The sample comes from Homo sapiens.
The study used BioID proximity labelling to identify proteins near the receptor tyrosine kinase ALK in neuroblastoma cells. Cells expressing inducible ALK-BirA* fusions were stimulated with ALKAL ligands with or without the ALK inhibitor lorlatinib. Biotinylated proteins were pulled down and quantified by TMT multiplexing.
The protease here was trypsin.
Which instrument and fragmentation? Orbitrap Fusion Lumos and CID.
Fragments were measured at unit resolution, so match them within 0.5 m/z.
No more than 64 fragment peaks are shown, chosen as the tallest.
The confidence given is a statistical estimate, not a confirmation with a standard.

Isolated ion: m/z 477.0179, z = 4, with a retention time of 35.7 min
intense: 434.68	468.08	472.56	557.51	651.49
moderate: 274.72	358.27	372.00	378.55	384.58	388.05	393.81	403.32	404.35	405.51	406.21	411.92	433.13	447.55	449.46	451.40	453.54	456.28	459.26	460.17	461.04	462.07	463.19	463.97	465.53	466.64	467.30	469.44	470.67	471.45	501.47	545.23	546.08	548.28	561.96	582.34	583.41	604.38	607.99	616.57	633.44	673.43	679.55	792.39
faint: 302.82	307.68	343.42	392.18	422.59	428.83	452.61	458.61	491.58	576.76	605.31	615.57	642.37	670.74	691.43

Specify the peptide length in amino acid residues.
11 residues long.

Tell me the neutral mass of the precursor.
Subtract 1.00728 from the m/z and multiply the result by 4: 1904.042 Da.

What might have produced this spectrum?
[TMTpro]-VAESTYQHHPK[TMTpro] (prob. 99%)

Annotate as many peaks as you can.
434.68 y8+++
557.51 y6++
472.56 p-H2O++++
651.49 y8++
604.38 b3
607.99 y7++
404.35 b1
274.72 y2++
548.28 y2
679.55 b9++
451.40 y1
411.92 y4++
792.39 b5
673.43 b4-H2O
605.31 b3 isotope
691.43 b4

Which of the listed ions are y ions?
y1, y2, y4, y6, y7 and y8.